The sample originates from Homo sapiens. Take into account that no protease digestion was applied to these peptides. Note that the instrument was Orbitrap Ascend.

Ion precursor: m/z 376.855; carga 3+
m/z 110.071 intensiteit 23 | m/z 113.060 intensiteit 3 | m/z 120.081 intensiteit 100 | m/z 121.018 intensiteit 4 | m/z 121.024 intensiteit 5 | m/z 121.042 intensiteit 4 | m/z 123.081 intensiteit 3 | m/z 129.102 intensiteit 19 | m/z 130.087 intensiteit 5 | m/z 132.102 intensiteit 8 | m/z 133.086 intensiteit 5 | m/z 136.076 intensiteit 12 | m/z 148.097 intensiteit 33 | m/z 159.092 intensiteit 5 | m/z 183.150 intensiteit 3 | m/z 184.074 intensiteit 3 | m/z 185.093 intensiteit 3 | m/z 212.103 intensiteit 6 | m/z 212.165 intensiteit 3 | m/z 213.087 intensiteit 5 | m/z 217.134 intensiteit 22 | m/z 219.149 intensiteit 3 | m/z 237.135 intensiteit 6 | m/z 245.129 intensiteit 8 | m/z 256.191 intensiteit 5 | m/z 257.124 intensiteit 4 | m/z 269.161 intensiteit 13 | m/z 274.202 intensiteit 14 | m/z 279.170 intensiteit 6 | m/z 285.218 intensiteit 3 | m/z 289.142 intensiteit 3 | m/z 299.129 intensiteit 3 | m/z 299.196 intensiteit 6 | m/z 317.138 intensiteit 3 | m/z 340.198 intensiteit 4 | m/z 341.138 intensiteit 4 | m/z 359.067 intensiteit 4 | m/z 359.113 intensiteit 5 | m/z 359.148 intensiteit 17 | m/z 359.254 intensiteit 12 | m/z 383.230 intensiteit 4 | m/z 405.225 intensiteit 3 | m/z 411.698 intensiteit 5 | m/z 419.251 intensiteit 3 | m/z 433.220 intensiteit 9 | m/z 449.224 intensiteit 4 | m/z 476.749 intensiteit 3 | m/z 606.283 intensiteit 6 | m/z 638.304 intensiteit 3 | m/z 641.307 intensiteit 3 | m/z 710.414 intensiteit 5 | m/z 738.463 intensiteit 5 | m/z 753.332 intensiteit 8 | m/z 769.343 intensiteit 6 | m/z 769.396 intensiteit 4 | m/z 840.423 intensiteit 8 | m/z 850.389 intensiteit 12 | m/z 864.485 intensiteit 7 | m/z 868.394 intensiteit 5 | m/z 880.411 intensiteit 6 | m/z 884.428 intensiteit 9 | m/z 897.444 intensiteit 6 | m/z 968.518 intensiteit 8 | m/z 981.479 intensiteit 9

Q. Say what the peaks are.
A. {"132.102": "y1", "269.161": "y2", "340.198": "y3", "641.307": "y5", "769.396": "y6", "884.428": "y7", "981.479": "y8", "245.129": "b2", "217.134": "a2", "110.071": "immonium H", "120.081": "immonium F", "159.092": "immonium W"}

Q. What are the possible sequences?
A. FPDKDWAHI
Probability correct: 0.99

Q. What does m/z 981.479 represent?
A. m/z 981.479 is identified as y8, representing the last 8 residues (PDKDWAHI), charge 1+.

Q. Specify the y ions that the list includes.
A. y1, y2, y3, y5, y6, y7 and y8.